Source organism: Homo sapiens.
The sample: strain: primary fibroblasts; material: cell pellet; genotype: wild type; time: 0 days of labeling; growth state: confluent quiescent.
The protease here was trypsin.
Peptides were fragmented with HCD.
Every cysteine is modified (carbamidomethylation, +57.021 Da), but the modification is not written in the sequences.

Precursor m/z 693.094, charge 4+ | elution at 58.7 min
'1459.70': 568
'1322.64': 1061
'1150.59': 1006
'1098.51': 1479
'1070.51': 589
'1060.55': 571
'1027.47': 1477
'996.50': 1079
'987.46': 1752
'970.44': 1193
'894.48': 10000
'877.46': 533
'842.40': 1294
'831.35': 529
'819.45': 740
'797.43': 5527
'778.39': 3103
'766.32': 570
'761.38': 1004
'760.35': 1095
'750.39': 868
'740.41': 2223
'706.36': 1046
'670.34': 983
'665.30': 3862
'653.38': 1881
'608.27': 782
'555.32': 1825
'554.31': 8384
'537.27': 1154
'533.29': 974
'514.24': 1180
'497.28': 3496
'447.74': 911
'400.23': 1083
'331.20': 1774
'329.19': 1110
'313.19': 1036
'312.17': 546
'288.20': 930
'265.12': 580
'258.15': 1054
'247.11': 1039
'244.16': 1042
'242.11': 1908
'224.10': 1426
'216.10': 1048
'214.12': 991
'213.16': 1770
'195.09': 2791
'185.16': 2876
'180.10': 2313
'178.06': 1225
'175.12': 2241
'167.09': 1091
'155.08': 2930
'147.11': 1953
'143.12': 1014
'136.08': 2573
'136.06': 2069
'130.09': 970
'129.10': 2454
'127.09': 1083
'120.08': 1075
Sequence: GHN[Deamidated]GLQGLPGIAGHHGDQGAPGSVGPAGPR
Confidence in the match: 0.85
Next best: GHNGLQ[Deamidated]GLPGIAGHHGDQGAPGSVGPAGPR (0.15)
Modifications: deamidation on N3; Molecular formula: C117H181N41O38; Theoretical neutral mass: 2768.3491 Da; From protein: Collagen alpha-2(I) chain (COL1A2, P08123); Taxon: Homo sapiens; Neutral mass: 2768.347 Da
Ion assignments (first sequence):
'1459.70': 568 (y16)
'1322.64': 1061 (y15)
'1150.59': 1006 (y13)
'1098.51': 1479 (n/a)
'1070.51': 589 (n/a)
'1060.55': 571 (n/a)
'1027.47': 1477 (n/a)
'996.50': 1079 (y22²⁺)
'987.46': 1752 (n/a)
'970.44': 1193 (n/a)
'894.48': 10000 (y10)
'877.46': 533 (y10-NH3)
'842.40': 1294 (n/a)
'831.35': 529 (n/a)
'819.45': 740 (n/a)
'797.43': 5527 (y9)
'778.39': 3103 (b8)
'766.32': 570 (n/a)
'761.38': 1004 (n/a)
'760.35': 1095 (n/a)
'750.39': 868 (a8)
'740.41': 2223 (y8)
'706.36': 1046 (n/a)
'670.34': 983 (n/a)
'665.30': 3862 (b7)
'653.38': 1881 (y7)
'608.27': 782 (b6)
'555.32': 1825 (n/a)
'554.31': 8384 (y6)
'537.27': 1154 (y6-NH3)
'533.29': 974 (int PGIAGH)
'514.24': 1180 (n/a)
'497.28': 3496 (y5)
'447.74': 911 (y10²⁺)
'400.23': 1083 (y4)
'331.20': 1774 (n/a)
'329.19': 1110 (y3)
'313.19': 1036 (n/a)
'312.17': 546 (y3-NH3)
'288.20': 930 (n/a)
'265.12': 580 (n/a)
'258.15': 1054 (n/a)
'247.11': 1039 (n/a)
'244.16': 1042 (n/a)
'242.11': 1908 (int PGS)
'224.10': 1426 (int PGS-H2O)
'216.10': 1048 (n/a)
'214.12': 991 (n/a)
'213.16': 1770 (n/a)
'195.09': 2791 (b2)
'185.16': 2876 (n/a)
'180.10': 2313 (n/a)
'178.06': 1225 (n/a)
'175.12': 2241 (y1)
'167.09': 1091 (a2)
'155.08': 2930 (int PG)
'147.11': 1953 (n/a)
'143.12': 1014 (n/a)
'136.08': 2573 (n/a)
'136.06': 2069 (n/a)
'130.09': 970 (n/a)
'129.10': 2454 (n/a)
'127.09': 1083 (int PG-CO)
'120.08': 1075 (n/a)